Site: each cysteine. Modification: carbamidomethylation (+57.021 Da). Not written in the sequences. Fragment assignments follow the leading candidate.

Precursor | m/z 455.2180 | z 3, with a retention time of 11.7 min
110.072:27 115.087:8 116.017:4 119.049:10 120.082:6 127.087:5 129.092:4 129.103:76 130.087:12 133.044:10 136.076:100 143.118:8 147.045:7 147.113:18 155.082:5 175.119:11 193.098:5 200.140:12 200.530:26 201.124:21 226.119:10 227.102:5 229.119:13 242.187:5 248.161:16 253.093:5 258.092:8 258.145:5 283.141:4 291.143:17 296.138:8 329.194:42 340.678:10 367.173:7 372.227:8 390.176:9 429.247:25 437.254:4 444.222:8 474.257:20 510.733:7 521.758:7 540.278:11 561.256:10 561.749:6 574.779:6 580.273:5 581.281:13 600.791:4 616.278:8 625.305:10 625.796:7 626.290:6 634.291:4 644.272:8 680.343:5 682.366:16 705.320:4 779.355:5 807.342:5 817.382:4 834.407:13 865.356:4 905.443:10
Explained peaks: y1+ = 147.11, y3+ = 372.23, y4+ = 429.25, y8+ = 834.41, y9+ = 905.44, y10++ = 521.76, y12++ = 600.79, b7+ = 644.27, b8+ = 807.34, y1-H2O+ = 129.10, y1-NH3+ = 130.09, y2-NH3+ = 258.15, y5-NH3+ = 540.28, y8-NH3+ = 817.38, a2+ = 193.10, internal QGP = 283.14, internal GTH = 296.14, internal GTHA = 367.17, imm(H) = 110.07, imm(Y) = 136.08
Proposed peptide: YGTHAGGYQGPQK, 0.99
Modifications: none; Elemental formula: C60H86N18O19; Calculated monoisotopic mass: 1362.6317 Da; Precursor error: +0.4 ppm; Share of listed intensity explained: 46%; Protein's organism: Tenebrio molitor; Stretches of unproven order: G2-T3, P11-Q12

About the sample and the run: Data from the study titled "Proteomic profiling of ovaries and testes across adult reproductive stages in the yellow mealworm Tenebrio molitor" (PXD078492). Organism of origin: Tenebrio molitor. The sample: material: ovary; time: 1 days post-eclosion. The digest was prepared with trypsin. Instrument used: Q Exactive HF. Fragmentation used: HCD.